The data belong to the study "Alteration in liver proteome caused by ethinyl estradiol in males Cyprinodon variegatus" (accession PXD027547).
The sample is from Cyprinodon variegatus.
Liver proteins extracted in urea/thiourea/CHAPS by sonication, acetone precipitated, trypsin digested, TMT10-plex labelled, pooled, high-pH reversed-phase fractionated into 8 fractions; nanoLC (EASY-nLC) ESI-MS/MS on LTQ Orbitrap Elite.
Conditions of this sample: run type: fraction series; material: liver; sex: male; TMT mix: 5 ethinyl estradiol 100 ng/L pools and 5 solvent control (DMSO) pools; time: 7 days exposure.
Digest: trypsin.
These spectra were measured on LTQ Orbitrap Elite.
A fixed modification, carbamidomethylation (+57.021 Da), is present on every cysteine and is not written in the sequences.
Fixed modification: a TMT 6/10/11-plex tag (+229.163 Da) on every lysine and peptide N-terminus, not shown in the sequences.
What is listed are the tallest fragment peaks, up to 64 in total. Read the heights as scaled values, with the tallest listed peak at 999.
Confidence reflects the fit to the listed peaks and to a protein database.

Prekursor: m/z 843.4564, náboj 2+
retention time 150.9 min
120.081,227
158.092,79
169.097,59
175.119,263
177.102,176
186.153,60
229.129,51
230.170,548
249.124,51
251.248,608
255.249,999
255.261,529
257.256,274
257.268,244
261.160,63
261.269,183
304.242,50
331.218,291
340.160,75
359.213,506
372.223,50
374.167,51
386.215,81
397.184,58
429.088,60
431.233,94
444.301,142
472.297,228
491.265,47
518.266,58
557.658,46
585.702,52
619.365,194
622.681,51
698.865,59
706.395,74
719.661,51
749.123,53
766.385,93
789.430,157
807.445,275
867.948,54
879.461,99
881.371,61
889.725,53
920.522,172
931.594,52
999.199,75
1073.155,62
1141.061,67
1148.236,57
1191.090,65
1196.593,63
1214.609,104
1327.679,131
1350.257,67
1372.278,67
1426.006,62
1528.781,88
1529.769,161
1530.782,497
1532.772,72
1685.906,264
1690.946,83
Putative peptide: ELFSTLFTSGQAR
Confidence: very high
Alternatives: none
Chemical formula: C73[13C]4H121N18[15N]O23
Calculated mass: 1684.8987 Da
Precursor error: -0.3 ppm
Explained intensity: 43%
Neutral mass: 1684.898 Da
Marked peaks:
imm. F: 120.081
y1-NH3: 158.092
y1: 175.119
y2-NH3: 229.129
cleaved tag: 230.170
a1: 331.218
b1: 359.213
internal TSGQ: 374.167
y4: 431.233
a2: 444.301
b2: 472.297
y5: 518.266
b3: 619.365
b4: 706.395
y7: 766.385
b5-H2O: 789.430
b5: 807.445
y8: 879.461
b6: 920.522
y11-H2O: 1196.593
y11: 1214.609
y12: 1327.679
precursor: 1685.906